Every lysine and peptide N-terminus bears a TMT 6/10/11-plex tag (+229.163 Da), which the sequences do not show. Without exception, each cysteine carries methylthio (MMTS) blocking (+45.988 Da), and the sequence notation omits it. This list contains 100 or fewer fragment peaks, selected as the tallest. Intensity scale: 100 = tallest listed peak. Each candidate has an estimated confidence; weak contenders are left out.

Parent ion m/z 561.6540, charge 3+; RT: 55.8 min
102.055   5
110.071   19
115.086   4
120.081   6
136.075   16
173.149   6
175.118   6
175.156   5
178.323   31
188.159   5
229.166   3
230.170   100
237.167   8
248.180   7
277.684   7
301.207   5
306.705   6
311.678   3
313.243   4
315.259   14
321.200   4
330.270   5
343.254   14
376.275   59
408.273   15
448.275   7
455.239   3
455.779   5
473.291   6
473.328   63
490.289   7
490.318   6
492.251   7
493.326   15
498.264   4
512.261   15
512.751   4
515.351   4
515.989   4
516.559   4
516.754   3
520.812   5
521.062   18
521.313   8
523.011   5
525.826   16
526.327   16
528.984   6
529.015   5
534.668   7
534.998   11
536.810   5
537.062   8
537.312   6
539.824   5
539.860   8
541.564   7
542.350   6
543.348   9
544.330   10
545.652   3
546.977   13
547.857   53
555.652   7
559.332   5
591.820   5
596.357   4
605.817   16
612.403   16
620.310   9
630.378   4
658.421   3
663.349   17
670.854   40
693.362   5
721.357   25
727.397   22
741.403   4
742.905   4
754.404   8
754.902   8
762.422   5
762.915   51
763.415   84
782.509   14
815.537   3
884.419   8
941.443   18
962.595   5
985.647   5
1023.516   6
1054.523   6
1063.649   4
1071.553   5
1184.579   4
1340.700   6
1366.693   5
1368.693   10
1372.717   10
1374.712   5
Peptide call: ICQTYGLRPK (99%)
Calculated monoisotopic mass: 1681.9413 Da
Backbone bonds with an ion: 9 of 9
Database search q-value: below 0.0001
From protein: Alpha-actinin-3 (Actn3, O88990)
Position in protein: 591-600
Measured neutral mass: 1681.940 Da
Labelled peaks: 136.08 imm Y; 230.17 cleaved tag; 237.17 y_2(2+); 306.71 y_3-17(2+); 315.26 a_1; 343.25 b_1; 376.28 y_1; 473.29 y_6-17(2+); 473.33 y_2; 492.25 b_2; 555.65 precursor-18(3+); 596.36 y_8(2+); 605.82 b_8(2+); 612.40 y_3-17; 620.31 b_3; 670.85 y_9(2+); 693.36 a_4; 721.36 b_4; 782.51 y_5-17; 884.42 b_5; 941.44 b_6; 962.60 y_6; 1054.52 b_7; 1063.65 y_7; 1340.70 y_9

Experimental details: Species: Mus musculus. Sample details: strain: C57BL/6J; material: quadriceps muscle; extract: TiO2 phosphopeptide enrichment (acetyl-lysine flow-through); sex: female; mixed groups: young, aged, aged + Corylin, pooled reference. Protein digestion was performed with trypsin. Acquisition was done on Orbitrap Fusion Lumos.